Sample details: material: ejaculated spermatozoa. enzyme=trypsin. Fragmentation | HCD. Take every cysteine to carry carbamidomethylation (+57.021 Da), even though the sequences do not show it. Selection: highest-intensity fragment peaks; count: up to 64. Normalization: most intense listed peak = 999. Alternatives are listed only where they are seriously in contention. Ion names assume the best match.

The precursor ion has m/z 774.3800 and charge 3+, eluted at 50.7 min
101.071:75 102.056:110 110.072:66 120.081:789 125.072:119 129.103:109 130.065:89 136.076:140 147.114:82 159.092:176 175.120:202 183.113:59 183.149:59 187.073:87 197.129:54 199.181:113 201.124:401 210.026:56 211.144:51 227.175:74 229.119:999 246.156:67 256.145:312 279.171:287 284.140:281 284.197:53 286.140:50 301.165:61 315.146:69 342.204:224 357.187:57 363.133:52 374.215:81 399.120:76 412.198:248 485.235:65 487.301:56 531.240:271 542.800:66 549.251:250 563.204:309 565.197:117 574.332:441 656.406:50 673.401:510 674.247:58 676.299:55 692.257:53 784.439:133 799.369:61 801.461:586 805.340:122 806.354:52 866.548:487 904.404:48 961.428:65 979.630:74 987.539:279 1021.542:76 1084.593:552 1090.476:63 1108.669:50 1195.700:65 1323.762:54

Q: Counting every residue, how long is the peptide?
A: 21 residues in total.

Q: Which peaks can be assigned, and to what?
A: 175.120 -> y1, 246.156 -> y2, 374.215 -> y3, 487.301 -> y4, 574.332 -> y5, 673.401 -> y6, 801.461 -> y7, 987.539 -> y8, 1084.593 -> y9, 542.800 -> y9++, 676.299 -> b7, 805.340 -> b8, 904.404 -> b9, 961.428 -> b10, 1090.476 -> b11, 357.187 -> y3-NH3, 784.439 -> y7-NH3, 197.129 -> b2-H2O, 183.113 -> internal-SI-H2O, 187.073 -> internal-GE, 201.124 -> internal-SI, 229.119 -> internal-EV, 256.145 -> internal-PW-CO, 284.140 -> internal-PW, 286.140 -> internal-EVG, 315.146 -> internal-WQ, 363.133 -> internal-TGGM[+15.9949], 412.198 -> internal-PWQ, 101.071 -> immonium Q, 102.056 -> immonium E, 120.081 -> immonium F, 159.092 -> immonium W

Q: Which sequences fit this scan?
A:
- ITGGM[+15.9949]EAEVGEFPWQVSIQAR - 0.99

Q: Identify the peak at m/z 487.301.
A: Peak at m/z 487.301, assigned y4: the last 4 residues (IQAR), charge 1+.

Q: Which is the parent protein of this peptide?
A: Serine protease 55 (PRSS55, Q6UWB4), residues 68 to 88.